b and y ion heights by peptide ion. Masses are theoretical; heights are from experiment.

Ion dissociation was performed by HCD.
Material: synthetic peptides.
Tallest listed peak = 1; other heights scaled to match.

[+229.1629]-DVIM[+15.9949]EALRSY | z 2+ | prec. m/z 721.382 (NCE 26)
269.113;0.190 = y2|345.197;0.740 = b1|425.214;0.110 = y3|444.266;0.480 = b2|557.350;0.530 = b3|587.329;1.000 = b8++
609.336;0.790 = y5|630.845;0.380 = b9++|704.385;0.290 = b4|833.428;0.510 = b5|885.413;0.150 = y7|904.465;0.310 = b6
998.498;0.200 = y8|1017.549;0.150 = b7|1097.566;0.340 = y9

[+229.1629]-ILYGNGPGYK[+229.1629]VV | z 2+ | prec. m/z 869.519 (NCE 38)
343.254;1.000 = b1|456.338;0.530 = b2|574.413;0.230 = y3|619.402;0.270 = b3|676.423;0.150 = b4|761.445;0.200 = b10++
790.466;0.190 = b5|810.979;0.080 = b11++|847.488;0.140 = b6|891.550;0.230 = y6|948.572;0.290 = y7|1062.615;0.070 = y8
1119.636;0.170 = y9|1164.625;0.100 = b9|1282.699;0.160 = y10|1395.783;0.130 = y11

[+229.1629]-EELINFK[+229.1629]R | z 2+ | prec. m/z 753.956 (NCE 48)
175.119;0.460 = y1|359.213;0.550 = b1|488.255;1.000 = b2|532.377;0.040 = y2|601.339;0.510 = b3|679.445;0.040 = y3
714.424;0.140 = b4|793.488;0.040 = y4|828.466;0.110 = b5|975.535;0.020 = b6|1019.656;0.030 = y6|1148.699;0.030 = y7

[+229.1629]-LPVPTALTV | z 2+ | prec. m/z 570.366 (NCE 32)
118.086;0.030 = y1|219.134;0.540 = y2|332.218;0.030 = y3|343.254;0.230 = b1|440.307;0.030 = b2|539.375;0.910 = b3
601.356;0.020 = y6|737.476;0.280 = b5|808.513;1.000 = b6|921.597;0.350 = b7|1022.645;0.010 = b8

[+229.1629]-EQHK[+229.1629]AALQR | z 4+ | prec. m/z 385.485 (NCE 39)
175.119;0.539 = y1|303.178;0.141 = y2|312.669;0.231 = b3++|327.868;0.192 = b4+++|351.547;0.103 = b5+++|359.213;0.539 = b1
416.262;0.154 = y3|458.301;0.397 = y6++|487.271;1.000 = b2|491.298;0.051 = b4++|526.830;0.077 = y7++|558.336;0.577 = y5
562.335;0.051 = b6++

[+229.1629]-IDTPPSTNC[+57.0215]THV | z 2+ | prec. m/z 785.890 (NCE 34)
255.145;1.000 = y2|343.254;0.180 = b1|356.193;0.210 = y3|458.281;0.850 = b2|516.224;0.110 = y4|559.329;0.760 = b3
630.266;0.070 = y5|656.382;0.050 = b4|727.351;0.280 = b11++|818.346;0.040 = y7|840.466;0.200 = b6|915.399;0.080 = y8
941.514;0.150 = b7|1012.452;0.310 = y9|1055.557;0.200 = b8|1113.499;0.160 = y10|1215.588;0.220 = b9|1228.526;0.090 = y11
1316.635;0.370 = b10